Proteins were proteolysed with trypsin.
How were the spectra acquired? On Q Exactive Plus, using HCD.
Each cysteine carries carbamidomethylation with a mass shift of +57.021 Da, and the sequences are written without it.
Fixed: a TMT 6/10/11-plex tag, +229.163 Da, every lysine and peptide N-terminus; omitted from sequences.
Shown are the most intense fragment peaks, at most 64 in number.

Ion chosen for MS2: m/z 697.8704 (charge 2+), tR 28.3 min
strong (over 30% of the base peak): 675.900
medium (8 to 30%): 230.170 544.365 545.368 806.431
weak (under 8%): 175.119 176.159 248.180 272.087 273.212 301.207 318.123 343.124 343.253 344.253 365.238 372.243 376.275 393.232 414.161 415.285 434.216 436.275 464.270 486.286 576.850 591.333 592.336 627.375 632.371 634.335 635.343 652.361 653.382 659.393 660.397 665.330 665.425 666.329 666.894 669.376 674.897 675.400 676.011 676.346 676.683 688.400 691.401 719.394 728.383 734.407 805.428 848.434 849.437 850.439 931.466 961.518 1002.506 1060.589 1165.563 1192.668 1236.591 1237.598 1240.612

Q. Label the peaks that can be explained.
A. 175.119 (y1); 230.170 (tag ion); 318.123 (y2-NH3); 365.238 (a1); 393.232 (b1); 434.216 (y3); 436.275 (a2); 464.270 (b2); 676.346 (y5); 691.401 (a5); 719.394 (b5); 931.466 (y8); 961.518 (b7); 1002.506 (y9); 1060.589 (b8)

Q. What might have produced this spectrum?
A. YAPSALEVCR
Probability: 0.99

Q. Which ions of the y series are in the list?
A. y1, y3, y5, y8 and y9.

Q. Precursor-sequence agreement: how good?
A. Computed m/z 697.8686, giving +2.6 ppm error.